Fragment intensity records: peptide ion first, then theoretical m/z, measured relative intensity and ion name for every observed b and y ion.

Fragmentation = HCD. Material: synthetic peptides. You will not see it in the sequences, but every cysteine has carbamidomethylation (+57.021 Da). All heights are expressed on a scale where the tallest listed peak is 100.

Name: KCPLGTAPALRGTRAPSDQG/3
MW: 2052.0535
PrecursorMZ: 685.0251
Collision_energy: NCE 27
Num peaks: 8
289.133 20 b2
663.350 2 y13^2+
698.868 2 y14^2+
749.392 3 y15^2+
777.903 12 y16^2+
834.445 4 y17^2+
882.971 100 y18^2+
962.987 16 y19^2+

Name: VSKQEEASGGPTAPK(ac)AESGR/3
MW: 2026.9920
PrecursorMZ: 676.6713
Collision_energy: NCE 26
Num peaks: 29
187.108 1 b2
232.140 1 y2
319.172 3 y3
393.709 56 y7^2+
429.227 11 y8^2+
448.215 4 y4
487.233 2 b10^2+
519.252 9 y5
528.278 15 y10^2+
535.759 1 b11^2+
556.788 3 y11^2+
585.299 2 y12^2+
586.283 9 b12^2+
621.802 9 b13^2+
628.815 1 y13^2+
689.358 4 y6
701.346 4 b6
772.384 5 b7
786.410 100 y7
857.448 12 y8
859.416 4 b8
916.437 3 b9
921.453 1 y18^2+
958.495 4 y9
964.969 1 y19^2+
973.458 10 b10
1055.548 5 y10
1171.559 3 b12
1242.596 11 b13

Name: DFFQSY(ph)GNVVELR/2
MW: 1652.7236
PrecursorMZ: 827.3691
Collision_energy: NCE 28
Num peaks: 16
175.119 15 y1
263.103 39 b2
288.203 24 y2
410.171 12 b3
417.246 33 y3
516.314 31 y4
538.230 4 b4
615.382 11 y5
622.787 15 y10^2+
696.321 19 y11^2+
729.425 4 y6
786.447 30 y7
1029.476 29 y8
1116.509 100 y9
1138.424 3 b9
1391.635 6 y11

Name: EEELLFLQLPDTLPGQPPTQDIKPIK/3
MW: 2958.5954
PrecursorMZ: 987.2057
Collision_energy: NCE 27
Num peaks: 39
147.113 2 y1
259.092 13 b2
357.250 21 y3
388.135 30 b3
485.345 5 y4
501.219 27 b4
520.311 2 y9^2+
568.837 70 y10^2+
598.429 7 y5
614.303 27 b5
709.904 54 y13^2+
713.456 3 y6
761.372 22 b6
766.446 4 y14^2+
816.970 4 y15^2+
841.514 2 y7
874.456 14 b7
923.009 100 y17^2+
942.562 1 y8
979.552 50 y18^2+
1002.514 18 b8
1039.615 8 y9
1043.581 28 y19^2+
1100.123 43 y20^2+
1115.598 21 b9
1136.667 76 y10
1173.657 63 y21^2+
1230.199 25 y22^2+
1264.726 1 y11
1286.741 6 y23^2+
1321.747 4 y12
1351.262 3 y24^2+
1418.800 61 y13
1428.726 2 b12
1531.884 2 y14
1541.810 2 b13
1632.932 2 y15
1823.943 1 b16
1845.012 9 y17

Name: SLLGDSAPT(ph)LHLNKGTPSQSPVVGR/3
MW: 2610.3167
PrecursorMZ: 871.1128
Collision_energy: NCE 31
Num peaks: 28
175.119 15 y1
201.123 100 b2
232.140 10 y2
314.207 17 b3
463.756 22 y9^2+
486.256 8 b5
527.330 26 y5
573.288 8 b6
614.362 24 y6
644.325 7 b7
720.402 10 y14^2+
742.421 14 y7
788.931 51 y15^2+
829.453 11 y8
843.417 11 b16^2+
845.473 17 y16^2+
926.505 93 y9
984.507 24 y18^2+
1020.025 17 y19^2+
1027.553 15 y10
1063.541 19 y20^2+
1084.575 45 y11
1141.065 12 b22^2+
1149.566 39 y22^2+
1206.108 19 y23^2+
1212.670 13 y12
1326.712 28 y13
1439.797 15 y14

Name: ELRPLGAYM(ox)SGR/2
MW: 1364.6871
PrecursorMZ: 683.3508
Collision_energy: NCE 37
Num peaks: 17
175.119 68 y1
232.140 29 y2
243.134 12 b2
319.172 26 y3
369.219 9 b7^2+
399.235 100 b3
484.237 15 y9^2+
562.287 6 y10^2+
609.372 12 b5
618.830 38 y11^2+
666.393 9 b6
737.430 59 b7
757.330 21 y7
870.414 6 y8
900.494 47 b8
967.467 44 y9
1047.529 6 b9

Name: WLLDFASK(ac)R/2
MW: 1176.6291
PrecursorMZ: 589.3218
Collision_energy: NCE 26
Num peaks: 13
175.119 3 y1
300.171 42 b2
345.224 3 y2
413.255 4 b3
432.257 12 y3
439.740 4 y7^2+
503.294 19 y4
528.282 4 b4
650.362 22 y5
675.350 1 b5
765.389 38 y6
878.473 100 y7
991.557 15 y8

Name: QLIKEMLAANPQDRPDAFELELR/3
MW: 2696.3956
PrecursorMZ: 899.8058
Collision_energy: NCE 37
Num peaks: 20
175.119 97 y1
242.150 85 b2
288.203 99 y2
355.234 28 b3
530.330 20 y4
623.333 92 y10^2+
680.846 12 y11^2+
793.402 35 y13^2+
850.424 35 y14^2+
877.478 88 y7
885.942 45 y15^2+
921.461 57 y16^2+
978.003 35 y17^2+
992.505 13 y8
1043.523 96 y18^2+
1089.557 42 y9
1108.044 100 y19^2+
1172.092 67 y20^2+
1228.634 46 y21^2+
1245.659 13 y10